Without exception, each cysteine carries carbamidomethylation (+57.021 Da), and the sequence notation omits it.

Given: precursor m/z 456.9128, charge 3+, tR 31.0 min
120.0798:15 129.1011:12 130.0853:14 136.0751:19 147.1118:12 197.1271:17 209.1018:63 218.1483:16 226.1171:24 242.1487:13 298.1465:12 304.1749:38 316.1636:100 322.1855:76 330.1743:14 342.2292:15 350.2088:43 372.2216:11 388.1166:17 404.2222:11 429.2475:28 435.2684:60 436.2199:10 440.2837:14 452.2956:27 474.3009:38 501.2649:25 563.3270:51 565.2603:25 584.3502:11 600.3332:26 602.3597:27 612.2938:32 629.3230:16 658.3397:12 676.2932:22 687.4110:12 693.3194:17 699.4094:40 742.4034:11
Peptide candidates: {"HALLQIQEM[+15.9949]AAK": 0.99}
Modified residues: oxidation on M9; Monoisotopic mass: 1367.7231 Da; Explained intensity: 46%; Cleavages seen: 9 of 11; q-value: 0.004; Order not fixed by the main ion series: H1-A2, M9-A10
Annotated peaks: y1-H2O at 129.1011 | y1-NH3 at 130.0853 | y1 at 147.1118 | b2 at 209.1018 | y2 at 218.1483 | b3-H2O at 304.1749 | b3 at 322.1855 | y4-CH4SO at 372.2216 | b4 at 435.2684 | y4 at 436.2199 | y5-CH4SO at 501.2649 | b5 at 563.3270 | y5 at 565.2603 | y6-CH4SO at 629.3230 | y6-NH3 at 676.2932 | y6 at 693.3194 | y7-CH4SO at 742.4034

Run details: The protease used was trypsin. The mass spectrometer used was Orbitrap Fusion Lumos, with HCD as the fragmentation method.